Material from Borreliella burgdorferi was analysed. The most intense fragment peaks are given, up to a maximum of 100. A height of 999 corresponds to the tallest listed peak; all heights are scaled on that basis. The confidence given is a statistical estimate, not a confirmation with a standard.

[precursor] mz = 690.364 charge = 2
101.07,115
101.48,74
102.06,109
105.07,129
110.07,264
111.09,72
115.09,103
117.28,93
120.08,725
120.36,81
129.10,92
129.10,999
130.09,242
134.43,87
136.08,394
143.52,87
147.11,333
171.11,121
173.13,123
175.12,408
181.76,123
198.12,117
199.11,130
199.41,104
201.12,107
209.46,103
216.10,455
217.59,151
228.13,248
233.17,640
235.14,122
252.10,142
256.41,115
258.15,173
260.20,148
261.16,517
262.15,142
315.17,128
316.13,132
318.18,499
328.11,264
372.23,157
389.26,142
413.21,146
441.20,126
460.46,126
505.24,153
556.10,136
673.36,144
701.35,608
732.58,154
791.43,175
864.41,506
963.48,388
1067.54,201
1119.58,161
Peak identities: none made
Peptide call: no confident match
Precursor neutral mass: 1378.713 Da